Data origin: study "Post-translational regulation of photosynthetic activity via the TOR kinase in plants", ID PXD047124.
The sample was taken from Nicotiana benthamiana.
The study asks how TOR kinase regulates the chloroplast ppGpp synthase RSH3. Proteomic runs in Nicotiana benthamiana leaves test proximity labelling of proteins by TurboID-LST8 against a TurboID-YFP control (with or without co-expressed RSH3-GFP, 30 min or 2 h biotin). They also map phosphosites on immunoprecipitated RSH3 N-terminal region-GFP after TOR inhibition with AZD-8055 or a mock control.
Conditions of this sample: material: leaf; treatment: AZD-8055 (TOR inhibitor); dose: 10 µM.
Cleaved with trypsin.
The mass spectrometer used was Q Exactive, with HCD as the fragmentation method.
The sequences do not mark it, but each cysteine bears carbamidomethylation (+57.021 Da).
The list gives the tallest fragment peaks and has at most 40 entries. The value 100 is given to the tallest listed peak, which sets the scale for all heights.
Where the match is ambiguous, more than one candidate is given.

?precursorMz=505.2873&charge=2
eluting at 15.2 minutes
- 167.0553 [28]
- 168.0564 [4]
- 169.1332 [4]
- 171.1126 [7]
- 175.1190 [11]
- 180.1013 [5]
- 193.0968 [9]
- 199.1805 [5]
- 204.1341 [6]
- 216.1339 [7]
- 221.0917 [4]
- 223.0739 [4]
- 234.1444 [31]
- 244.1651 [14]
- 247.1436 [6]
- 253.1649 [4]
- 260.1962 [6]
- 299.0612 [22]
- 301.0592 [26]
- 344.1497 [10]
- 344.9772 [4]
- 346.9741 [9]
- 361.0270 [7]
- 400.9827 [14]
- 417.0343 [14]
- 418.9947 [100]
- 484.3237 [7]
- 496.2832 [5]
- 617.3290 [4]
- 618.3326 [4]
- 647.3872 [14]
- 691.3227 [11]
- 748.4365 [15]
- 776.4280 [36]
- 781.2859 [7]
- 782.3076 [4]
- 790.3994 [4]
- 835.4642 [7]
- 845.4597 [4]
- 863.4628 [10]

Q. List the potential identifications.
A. IRTIYESK (0.98)

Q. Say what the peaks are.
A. 234.1444 is y2, 484.3237 is b4, 647.3872 is b5, 776.4280 is b6, 863.4628 is b7, 216.1339 is y2-H2O, 253.1649 is b2-NH3, 748.4365 is a6, 835.4642 is a7, 496.2832 is p-H2O^2

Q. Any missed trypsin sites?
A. 1: after R2.

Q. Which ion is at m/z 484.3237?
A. m/z 484.3237 is assigned as b4, that is, the first 4 residues (IRTI), charge 1+.

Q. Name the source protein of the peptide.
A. H/ACA ribonucleoprotein complex subunit 4 (LOC104235961, A0A1U7XNN1, Nicotiana sylvestris), residues 198 to 205; it is shared, with other genes numbering 2.

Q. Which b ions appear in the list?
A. b4, b5, b6 and b7.